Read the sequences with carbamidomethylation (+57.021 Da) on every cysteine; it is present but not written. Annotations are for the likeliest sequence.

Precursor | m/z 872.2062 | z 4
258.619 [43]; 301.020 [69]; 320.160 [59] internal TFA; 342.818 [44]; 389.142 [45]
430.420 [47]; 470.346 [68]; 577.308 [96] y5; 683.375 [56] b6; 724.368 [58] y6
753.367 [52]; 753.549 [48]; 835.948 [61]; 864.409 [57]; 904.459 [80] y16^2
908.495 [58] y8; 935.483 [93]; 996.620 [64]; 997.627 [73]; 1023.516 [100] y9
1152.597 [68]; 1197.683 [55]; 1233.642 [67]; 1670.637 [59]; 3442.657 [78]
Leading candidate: KTDQPLPPHVTFAVFPTTEVEKDLAFPAYAR, 60%; alternatively none of these, 40%

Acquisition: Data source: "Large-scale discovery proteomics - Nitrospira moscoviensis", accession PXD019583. The sample is from Nitrospira moscoviensis. The sample: run type: fraction series; strain: M-1; genome: NZ_CP011801.1; material: cells; medium: NOB mineral salts medium with nitrite; setting: membrane bioreactor, steady state; extract: soluble protein fraction, high pH reversed-phase fractionated; fraction: high pH fraction 7. The protease used was trypsin. The spectra were recorded on Q Exactive.